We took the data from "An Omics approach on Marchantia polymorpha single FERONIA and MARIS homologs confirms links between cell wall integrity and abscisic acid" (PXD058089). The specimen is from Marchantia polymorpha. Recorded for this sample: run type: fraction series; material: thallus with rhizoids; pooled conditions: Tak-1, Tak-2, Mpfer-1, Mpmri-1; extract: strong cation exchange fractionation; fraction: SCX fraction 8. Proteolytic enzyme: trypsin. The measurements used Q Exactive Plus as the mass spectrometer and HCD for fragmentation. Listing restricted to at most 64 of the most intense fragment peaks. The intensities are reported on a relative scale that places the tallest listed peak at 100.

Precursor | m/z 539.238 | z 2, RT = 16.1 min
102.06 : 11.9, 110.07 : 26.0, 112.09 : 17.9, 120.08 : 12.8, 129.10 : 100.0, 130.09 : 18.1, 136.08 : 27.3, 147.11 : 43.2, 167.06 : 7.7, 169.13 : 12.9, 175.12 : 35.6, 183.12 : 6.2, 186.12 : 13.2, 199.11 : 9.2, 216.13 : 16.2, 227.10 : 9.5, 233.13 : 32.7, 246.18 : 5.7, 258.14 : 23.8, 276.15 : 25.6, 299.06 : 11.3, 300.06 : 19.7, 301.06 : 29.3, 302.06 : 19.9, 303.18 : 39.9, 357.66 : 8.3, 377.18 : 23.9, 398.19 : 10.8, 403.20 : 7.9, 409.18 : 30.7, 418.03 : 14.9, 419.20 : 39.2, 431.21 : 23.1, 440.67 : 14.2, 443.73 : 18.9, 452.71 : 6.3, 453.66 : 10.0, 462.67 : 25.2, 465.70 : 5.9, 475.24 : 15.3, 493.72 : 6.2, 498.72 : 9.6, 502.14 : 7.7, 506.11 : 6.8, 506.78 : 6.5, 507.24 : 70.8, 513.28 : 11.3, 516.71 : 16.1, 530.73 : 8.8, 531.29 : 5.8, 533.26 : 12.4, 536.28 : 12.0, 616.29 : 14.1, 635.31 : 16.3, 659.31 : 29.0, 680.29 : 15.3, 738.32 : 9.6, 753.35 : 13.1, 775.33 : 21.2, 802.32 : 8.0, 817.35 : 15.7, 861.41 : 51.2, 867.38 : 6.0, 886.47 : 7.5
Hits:
#1 M[Oxidation]LHM[Oxidation]AGEEK [almost certain, 99%]
Modified residues: oxidation on M1 and oxidation on M4
Chemical formula: C43H72N12O16S2
Share of listed intensity explained: 41%
Backbone bonds with an ion: 5 of 8
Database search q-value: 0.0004
Species: Marchantia polymorpha
Measured neutral mass: 1076.461 Da
Order not fixed by the main ion series: M1-L2, A5-E7
Fragment annotation: {"147.11": "y(1)", "276.15": "y(2)", "533.26": "y(5)", "680.29": "y(6)", "817.35": "y(7)", "409.18": "y(7)²⁺", "398.19": "b(3)", "802.32": "b(7)", "129.10": "y(1)-H2O", "130.09": "y(1)-NH3", "258.14": "y(2)-H2O", "616.29": "y(6)-CH4SO", "753.35": "y(7)-CH4SO", "377.18": "y(7)-CH4SO²⁺", "233.13": "a(2)", "507.24": "prec-CH4SO²⁺", "102.06": "imm. E", "110.07": "imm. H"}